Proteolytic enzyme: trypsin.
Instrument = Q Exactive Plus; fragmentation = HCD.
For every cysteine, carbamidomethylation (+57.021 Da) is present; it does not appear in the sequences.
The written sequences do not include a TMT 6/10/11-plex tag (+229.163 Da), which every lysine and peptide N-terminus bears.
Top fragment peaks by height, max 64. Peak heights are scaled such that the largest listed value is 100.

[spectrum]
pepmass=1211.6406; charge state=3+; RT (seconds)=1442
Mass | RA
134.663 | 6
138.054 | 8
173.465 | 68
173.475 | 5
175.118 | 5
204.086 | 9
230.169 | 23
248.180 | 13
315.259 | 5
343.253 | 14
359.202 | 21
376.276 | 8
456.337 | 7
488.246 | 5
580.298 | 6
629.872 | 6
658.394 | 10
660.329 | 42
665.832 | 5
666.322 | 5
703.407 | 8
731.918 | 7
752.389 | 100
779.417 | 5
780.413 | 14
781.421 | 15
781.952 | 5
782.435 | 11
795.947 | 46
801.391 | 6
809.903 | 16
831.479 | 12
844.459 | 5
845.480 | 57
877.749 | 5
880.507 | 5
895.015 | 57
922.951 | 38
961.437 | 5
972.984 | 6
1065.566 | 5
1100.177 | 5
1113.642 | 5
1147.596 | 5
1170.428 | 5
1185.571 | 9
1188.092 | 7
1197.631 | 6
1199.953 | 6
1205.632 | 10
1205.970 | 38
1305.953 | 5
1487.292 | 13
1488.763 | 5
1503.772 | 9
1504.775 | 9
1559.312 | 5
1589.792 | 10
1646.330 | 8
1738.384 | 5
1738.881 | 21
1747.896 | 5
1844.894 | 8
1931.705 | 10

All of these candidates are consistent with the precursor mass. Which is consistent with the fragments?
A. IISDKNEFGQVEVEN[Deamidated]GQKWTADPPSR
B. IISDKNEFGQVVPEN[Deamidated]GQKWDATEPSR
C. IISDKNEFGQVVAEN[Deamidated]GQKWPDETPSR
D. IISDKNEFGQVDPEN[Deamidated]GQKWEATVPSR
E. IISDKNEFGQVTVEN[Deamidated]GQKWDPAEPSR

Candidate B, IISDKNEFGQVVPEN[Deamidated]GQKWDATEPSR. b and y ions with a match: 11 for A, 22 for B, 14 for C, 11 for D and 12 for E.

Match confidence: very high
Annotation: 175.118 (y1) | 359.202 (y3) | 488.246 (y4) | 660.329 (y6) | 961.437 (y8) | 1503.772 (y11) | 752.389 (y11²⁺) | 809.903 (y12²⁺) | 1844.894 (y14) | 922.951 (y14²⁺) | 1188.092 (y19²⁺) | 343.253 (b1) | 456.337 (b2) | 658.394 (b4) | 629.872 (b7²⁺) | 703.407 (b8²⁺) | 731.918 (b9²⁺) | 795.947 (b10²⁺) | 845.480 (b11²⁺) | 895.015 (b12²⁺) | 1065.566 (b15²⁺) | 1487.292 (b20²⁺) | 801.391 (y12-NH3²⁺) | 315.259 (a1) | 1205.632 (precursor-H2O³⁺) | 1205.970 (precursor-NH3³⁺) | 230.169 (whole tag) | 1504.775 (y11 13C)